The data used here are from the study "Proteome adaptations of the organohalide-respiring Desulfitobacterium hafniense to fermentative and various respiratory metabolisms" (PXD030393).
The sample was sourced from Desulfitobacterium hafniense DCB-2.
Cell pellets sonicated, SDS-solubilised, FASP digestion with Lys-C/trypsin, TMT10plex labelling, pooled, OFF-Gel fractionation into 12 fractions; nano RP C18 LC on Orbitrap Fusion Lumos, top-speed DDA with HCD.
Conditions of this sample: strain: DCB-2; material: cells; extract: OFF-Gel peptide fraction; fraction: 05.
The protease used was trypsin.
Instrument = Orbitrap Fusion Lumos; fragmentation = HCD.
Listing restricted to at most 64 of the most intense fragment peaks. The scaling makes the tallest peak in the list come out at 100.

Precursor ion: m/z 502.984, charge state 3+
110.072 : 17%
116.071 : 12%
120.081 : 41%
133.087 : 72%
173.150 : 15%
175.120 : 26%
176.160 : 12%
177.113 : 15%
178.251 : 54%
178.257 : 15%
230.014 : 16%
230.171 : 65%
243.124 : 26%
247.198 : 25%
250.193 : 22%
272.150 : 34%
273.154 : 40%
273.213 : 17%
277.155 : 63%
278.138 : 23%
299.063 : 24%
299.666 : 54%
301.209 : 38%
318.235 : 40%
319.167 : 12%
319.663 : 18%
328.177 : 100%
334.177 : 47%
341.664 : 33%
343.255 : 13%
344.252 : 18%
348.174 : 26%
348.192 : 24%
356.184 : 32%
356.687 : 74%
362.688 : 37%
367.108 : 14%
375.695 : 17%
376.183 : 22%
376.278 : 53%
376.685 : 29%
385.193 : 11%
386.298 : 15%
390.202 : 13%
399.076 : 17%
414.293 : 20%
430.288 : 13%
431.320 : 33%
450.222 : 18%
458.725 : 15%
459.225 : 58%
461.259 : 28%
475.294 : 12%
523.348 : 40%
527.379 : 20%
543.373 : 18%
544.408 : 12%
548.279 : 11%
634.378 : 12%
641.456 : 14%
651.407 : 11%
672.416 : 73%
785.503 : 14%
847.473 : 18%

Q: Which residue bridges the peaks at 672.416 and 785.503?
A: Delta = 113.087; match: leucine or isoleucine (L/I) (residue mass 113.084).

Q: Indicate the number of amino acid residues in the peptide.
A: The peptide is 9 residues long.

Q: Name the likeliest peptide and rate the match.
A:
#1 (tmt)-LSLEIAQFK(tmt) [very strong]

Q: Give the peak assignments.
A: 120.081 [imm. F]; 230.171 [tag ion]; 343.255 [b1]; 376.278 [y1]; 430.288 [b2]; 523.348 [y2]; 543.373 [b3]; 634.378 [y3-NH3]; 651.407 [y3]; 672.416 [b4]; 785.503 [b5]

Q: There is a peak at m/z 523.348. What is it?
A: At m/z 523.348 the ion is y2, which denotes the last 2 residues (FK), charge 1+.

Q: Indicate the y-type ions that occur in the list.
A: y1, y2 and y3.

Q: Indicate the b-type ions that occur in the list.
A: b1, b2, b3, b4 and b5.